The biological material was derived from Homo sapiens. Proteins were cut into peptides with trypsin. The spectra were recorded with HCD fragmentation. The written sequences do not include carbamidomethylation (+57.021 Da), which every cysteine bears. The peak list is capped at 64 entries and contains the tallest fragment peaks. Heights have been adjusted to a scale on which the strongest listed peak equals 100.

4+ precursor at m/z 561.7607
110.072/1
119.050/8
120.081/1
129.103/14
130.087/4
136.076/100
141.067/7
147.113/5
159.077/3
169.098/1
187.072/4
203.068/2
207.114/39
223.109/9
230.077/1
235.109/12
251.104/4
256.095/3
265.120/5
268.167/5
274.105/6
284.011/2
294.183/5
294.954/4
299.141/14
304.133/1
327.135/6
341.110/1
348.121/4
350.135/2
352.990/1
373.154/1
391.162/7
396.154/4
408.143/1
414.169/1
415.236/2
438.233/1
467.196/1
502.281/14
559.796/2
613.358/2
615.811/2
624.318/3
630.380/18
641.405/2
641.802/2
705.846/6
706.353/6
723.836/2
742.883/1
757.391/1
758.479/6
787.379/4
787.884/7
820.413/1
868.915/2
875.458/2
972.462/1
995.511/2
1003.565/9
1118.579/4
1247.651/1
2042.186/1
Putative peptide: AYADSYYYEDGGMKPRVMK (confidence 99%)
Modified residues: none; Mass error: +4.9 ppm; Matched intensity: 81%; Stretches of unproven order: A1-Y2, A3-S5, G11-M13, P15-M18
Peaks accounted for:
136.076 → imm. Y
207.114 → a2
630.380 → y5
502.281 → y9^2
299.141 → internal YY-CO
129.103 → y1-H2O
235.109 → b2
223.109 → internal SY-CO
1003.565 → y9
787.884 → y13^2 13C
706.353 → y12^2 13C
758.479 → y6
327.135 → internal YY
705.846 → y12^2
274.105 → internal ADS
147.113 → y1
187.072 → internal AD
1118.579 → y10
787.379 → y13^2
396.154 → internal SYY-H2O
251.104 → internal SY
130.087 → y1-NH3
624.318 → y11^2
159.077 → internal AD-CO
256.095 → internal ADS-H2O
559.796 → y10^2
613.358 → y5-NH3
868.915 → y14^2
615.811 → y11-NH3^2
350.135 → internal YAD
203.068 → internal DS
414.169 → internal SYY
408.143 → internal YED
230.077 → internal DGG